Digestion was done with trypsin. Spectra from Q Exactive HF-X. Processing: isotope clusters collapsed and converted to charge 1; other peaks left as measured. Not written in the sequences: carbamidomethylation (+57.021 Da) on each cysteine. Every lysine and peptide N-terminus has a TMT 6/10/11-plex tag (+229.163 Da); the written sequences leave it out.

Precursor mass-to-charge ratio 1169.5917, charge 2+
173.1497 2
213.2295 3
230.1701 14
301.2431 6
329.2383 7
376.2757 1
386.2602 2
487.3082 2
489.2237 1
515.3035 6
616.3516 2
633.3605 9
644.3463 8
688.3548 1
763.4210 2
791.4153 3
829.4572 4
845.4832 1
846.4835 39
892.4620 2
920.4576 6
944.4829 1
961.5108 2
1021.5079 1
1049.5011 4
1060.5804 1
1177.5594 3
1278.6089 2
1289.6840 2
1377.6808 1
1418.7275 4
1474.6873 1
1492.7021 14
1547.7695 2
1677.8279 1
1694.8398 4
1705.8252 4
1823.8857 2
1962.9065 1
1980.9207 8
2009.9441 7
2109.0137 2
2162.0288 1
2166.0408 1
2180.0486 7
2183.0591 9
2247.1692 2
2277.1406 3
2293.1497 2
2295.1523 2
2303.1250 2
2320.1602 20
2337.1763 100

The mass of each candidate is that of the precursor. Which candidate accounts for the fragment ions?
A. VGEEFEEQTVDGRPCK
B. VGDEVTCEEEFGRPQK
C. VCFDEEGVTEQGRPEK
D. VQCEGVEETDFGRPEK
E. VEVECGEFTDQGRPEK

Candidate A.

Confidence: 99%
Peak labels:
230.17,intact tag
301.24,a1
329.24,b1
376.28,y1
386.26,b2
487.31,a3
515.30,b3
616.35,a4
633.36,y3
644.35,b4
763.42,a5
791.42,b5
829.46,y5-NH3
846.48,y5
892.46,a6
920.46,b6
944.48,y6-NH3
961.51,y6
1021.51,a7
1049.50,b7
1060.58,y7
1177.56,b8
1278.61,b9
1289.68,y9
1377.68,b10
1418.73,y10
1474.69,b11-H2O
1492.70,b11
1547.77,y11
1677.83,y12-NH3
1694.84,y12
1705.83,b13
1823.89,y13
1962.91,b15
2009.94,y15